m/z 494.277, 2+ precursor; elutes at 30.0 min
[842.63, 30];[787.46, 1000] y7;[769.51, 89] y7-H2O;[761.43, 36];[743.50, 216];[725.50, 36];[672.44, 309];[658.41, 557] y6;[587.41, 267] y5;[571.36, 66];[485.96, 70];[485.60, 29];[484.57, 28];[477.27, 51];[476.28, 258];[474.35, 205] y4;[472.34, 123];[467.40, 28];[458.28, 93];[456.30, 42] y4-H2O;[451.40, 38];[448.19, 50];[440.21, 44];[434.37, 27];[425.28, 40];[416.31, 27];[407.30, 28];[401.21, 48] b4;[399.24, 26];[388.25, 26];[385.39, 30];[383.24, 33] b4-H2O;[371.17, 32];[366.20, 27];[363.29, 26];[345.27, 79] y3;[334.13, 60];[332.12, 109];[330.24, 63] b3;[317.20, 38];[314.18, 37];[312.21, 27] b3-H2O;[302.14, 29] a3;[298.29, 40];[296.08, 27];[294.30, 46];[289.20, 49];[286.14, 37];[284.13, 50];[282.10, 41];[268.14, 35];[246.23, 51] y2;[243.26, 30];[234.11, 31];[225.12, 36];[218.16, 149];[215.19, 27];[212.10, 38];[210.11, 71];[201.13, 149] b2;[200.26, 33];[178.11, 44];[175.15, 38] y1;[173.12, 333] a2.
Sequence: SLEALEVAR (99%)
Chemical formula: C42H74N12O15 | Share of listed intensity explained: 52% | Cleavages seen: 7 of 8 | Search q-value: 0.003 | Residues whose order the peaks leave open: S1-L2

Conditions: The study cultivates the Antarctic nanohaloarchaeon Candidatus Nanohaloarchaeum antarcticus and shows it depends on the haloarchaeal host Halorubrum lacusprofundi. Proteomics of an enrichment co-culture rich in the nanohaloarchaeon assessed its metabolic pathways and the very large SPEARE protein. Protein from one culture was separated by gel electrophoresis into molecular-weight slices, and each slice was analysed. Cell pellet bead-beaten in RIPA buffer; proteins separated on 3-8% Tris-acetate gel, silver-stained, sliced by size range, reduced, alkylated, trypsin-digested in gel; nanoLC-MS/MS on Orbitrap Fusion Lumos. Experimental condition: run type: fraction series; organism: Candidatus Nanohaloarchaeum antarcticus with Halorubrum lacusprofundi (enrichment co-culture); material: cells (whole cell protein extract); extract: SDS-PAGE gel slice, in-gel trypsin digest; fraction: gel slice above 315 kDa. The proteins were cleaved with trypsin. Analysis was carried out on Orbitrap Fusion Lumos. Fragment masses are of low resolution, good to about 0.5 m/z.